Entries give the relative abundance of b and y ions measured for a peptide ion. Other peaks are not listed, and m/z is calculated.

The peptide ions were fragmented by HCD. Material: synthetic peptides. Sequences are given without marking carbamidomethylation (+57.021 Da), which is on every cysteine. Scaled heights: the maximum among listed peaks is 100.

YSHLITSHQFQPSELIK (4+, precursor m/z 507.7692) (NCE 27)
147.113 13 <y1+>
260.197 8 <y2+>
343.708 51 <y6++>
356.514 9 <b9+++>
373.281 11 <y3+>
388.162 12 <b3+>
448.223 8 <b11+++>
470.238 3 <b8++>
501.246 14 <b4+>
502.324 24 <y4+>
509.584 2 <b13+++>
534.267 51 <b9++>
589.356 25 <y5+>
607.801 56 <b10++>
614.330 9 <b5+>
622.335 12 <y16+++>
671.831 56 <b11++>
686.408 100 <y6+>
707.870 10 <y12++>
939.468 3 <b8+>
961.535 3 <y8+>

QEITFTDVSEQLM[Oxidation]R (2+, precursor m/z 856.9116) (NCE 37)
175.119 23 <y1+>
258.108 100 <b2+>
322.154 6 <y2+>
371.193 34 <b3+>
435.238 8 <y3+>
472.240 2 <b4+>
563.297 11 <y4+>
621.295 2 <y10++>
692.340 7 <y5+>
779.372 34 <y6+>
878.440 24 <y7+>
993.467 21 <y8+>
1094.515 30 <y9+>
1241.583 18 <y10+>
1342.631 15 <y11+>
1455.715 5 <y12+>

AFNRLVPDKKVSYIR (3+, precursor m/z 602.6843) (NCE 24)
175.119 4 <y1+>
219.113 1 <b2+>
288.203 1 <y2+>
383.235 14 <y6++>
447.282 71 <y7++>
451.266 2 <y3+>
489.257 4 <b4+>
521.296 1 <b9++>
538.298 13 <y4+>
553.322 13 <y9++>
585.343 20 <b10++>
602.341 100 <b5+>
634.877 11 <b11++>
637.367 26 <y5+>
678.393 1 <b12++>
701.409 17 <b6+>
759.925 1 <b13++>
765.462 10 <y6+>
794.470 1 <y13++>
816.467 2 <b14++>
893.557 1 <y7+>
913.489 29 <b8+>
1008.584 1 <y8+>
1041.584 6 <b9+>
1105.636 3 <y9+>